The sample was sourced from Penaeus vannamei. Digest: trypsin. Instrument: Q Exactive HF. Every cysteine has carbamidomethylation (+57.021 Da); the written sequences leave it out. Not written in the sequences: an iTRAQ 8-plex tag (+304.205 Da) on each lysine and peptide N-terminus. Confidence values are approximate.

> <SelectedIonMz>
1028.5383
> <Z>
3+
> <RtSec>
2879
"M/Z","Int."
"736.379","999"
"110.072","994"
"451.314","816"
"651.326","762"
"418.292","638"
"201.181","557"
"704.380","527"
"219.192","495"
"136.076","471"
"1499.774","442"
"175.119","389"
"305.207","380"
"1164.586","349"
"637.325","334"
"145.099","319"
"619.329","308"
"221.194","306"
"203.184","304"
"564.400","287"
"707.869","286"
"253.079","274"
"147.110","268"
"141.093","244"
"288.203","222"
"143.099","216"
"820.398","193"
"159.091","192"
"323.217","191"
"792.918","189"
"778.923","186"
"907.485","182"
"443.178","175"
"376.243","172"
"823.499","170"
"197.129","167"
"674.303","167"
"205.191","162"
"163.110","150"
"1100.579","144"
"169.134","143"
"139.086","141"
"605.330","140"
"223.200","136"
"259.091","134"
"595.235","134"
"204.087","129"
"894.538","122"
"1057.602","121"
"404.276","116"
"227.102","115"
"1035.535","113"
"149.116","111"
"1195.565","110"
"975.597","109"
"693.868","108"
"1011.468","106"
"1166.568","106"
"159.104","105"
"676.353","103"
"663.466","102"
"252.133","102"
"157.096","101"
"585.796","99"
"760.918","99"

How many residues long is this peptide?
21 residues.

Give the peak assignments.
m/z 451.314: y1 +K
m/z 564.400: y2 +I
m/z 663.466: y3 +V
m/z 823.499: y4 +C
m/z 894.538: y5 +A
m/z 1057.602: y6 +Y
m/z 1499.774: y10
m/z 418.292: b1 +L
m/z 907.485: b5
m/z 1035.535: b6 +Q
m/z 1164.586: b7 +E
m/z 651.326: b8^2 +H
m/z 707.869: b9^2 +L
m/z 736.379: b10^2 +G
m/z 792.918: b11^2 +I
m/z 227.102: internal PE
m/z 443.178: internal PETD
m/z 110.072: imm. H
m/z 136.076: imm. Y

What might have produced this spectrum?
LM[Oxidation]NLDQEHLGIPETDYACVIK
Estimated confidence: 0.99

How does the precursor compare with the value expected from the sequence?
The computed m/z is 1028.5382; the error is therefore +0.1 ppm.

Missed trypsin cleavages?
None were missed.

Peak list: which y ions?
y1, y2, y3, y4, y5, y6 and y10.

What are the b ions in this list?
b1, b5, b6, b7, b8, b9, b10 and b11.